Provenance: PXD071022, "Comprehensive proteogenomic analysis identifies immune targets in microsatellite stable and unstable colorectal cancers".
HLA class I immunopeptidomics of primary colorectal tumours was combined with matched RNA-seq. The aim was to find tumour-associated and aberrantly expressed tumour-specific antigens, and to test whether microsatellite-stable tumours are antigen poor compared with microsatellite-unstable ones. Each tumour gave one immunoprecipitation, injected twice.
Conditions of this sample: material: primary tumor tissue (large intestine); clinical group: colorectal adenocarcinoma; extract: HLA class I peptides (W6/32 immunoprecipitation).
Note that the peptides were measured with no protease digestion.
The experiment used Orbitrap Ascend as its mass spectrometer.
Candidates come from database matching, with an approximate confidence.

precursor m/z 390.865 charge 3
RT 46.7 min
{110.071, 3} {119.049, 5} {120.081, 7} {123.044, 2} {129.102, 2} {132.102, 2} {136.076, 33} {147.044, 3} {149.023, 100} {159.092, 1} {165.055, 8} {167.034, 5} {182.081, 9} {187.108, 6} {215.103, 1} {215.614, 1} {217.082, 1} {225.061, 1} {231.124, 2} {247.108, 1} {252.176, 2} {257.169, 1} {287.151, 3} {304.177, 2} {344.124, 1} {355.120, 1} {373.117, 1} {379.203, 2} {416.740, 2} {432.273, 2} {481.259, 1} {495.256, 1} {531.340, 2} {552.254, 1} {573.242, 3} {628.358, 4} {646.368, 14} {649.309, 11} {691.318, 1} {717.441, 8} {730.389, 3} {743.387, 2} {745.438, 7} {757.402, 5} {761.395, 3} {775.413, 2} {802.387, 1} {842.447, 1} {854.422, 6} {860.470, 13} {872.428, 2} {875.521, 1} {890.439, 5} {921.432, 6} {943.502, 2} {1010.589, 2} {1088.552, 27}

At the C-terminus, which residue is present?
Tyrosine, Y.

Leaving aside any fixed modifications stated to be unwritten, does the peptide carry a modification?
No, nothing to report.

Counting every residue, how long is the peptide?
Residues: 9.

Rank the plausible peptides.
FRKVDVDEY - confident

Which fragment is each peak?
ion	m/z
immonium F	120.081
immonium Y	136.076
y1	182.081
y6³⁺	247.108
b4-H2O²⁺	257.169
b2-NH3	287.151
b2	304.177
b3	432.273
b8²⁺	495.256
b4	531.340
b5-H2O	628.358
b5	646.368
a6	717.441
b6	745.438
b7-H2O	842.447
b7	860.470